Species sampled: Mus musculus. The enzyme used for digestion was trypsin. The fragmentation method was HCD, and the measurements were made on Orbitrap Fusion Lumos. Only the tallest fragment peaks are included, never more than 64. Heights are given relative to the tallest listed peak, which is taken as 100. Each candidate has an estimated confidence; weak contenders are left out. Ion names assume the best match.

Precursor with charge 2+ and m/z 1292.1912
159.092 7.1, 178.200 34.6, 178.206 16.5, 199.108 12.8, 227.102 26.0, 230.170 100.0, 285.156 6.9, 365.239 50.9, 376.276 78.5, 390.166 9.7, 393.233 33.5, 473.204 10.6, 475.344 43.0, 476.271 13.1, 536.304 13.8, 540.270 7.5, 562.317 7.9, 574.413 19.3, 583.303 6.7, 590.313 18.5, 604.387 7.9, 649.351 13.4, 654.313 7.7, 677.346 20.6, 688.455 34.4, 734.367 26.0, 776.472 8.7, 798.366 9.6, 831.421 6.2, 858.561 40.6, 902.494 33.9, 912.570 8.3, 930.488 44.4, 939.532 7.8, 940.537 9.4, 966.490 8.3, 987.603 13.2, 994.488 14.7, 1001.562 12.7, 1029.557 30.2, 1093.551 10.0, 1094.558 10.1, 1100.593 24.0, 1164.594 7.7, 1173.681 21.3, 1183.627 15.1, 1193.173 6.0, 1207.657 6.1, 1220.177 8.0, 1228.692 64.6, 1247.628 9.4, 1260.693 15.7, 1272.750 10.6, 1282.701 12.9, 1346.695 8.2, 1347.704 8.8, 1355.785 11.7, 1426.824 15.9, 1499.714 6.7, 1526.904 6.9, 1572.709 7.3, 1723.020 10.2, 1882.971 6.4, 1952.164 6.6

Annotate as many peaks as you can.
376.276,y1 +K[+229.1629]
475.344,y2 +V
574.413,y3 +V
688.455,y4 +N
858.561,y6 +GL
987.603,y7 +E
1173.681,y8 +W
1272.750,y9 +V
393.233,b1 +[+229.1629]-Y
540.270,b2 +M[+15.9949]
654.313,b3 +N
798.366,b5 +SG
994.488,b7 +PV
1093.551,b8 +V
1164.594,b9 +A
1355.785,y10-CH4SO
1426.824,y11-CH4SO
476.271,b2-CH4SO
590.313,b3-CH4SO
677.346,b4-CH4SO
734.367,b5-CH4SO
831.421,b6-CH4SO
930.488,b7-CH4SO
1029.557,b8-CH4SO
1100.593,b9-CH4SO
1247.628,b10-CH4SO
1346.695,b11-CH4SO
365.239,a1
966.490,a7
285.156,internal-GLN
159.092,immonium W
230.170,intact tag
1094.558,b8 13C
1347.704,b11-CH4SO 13C

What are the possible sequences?
- [+229.1629]-YM[+15.9949]NSGPVVAM[+15.9949]VWEGLNVVK[+229.1629]	99%

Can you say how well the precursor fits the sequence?
The calculated value is m/z 1292.1894, and the resulting error is +1.4 ppm.

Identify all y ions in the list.
y1, y2, y3, y4, y6, y7, y8 and y9.

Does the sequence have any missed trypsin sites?
Zero missed sites.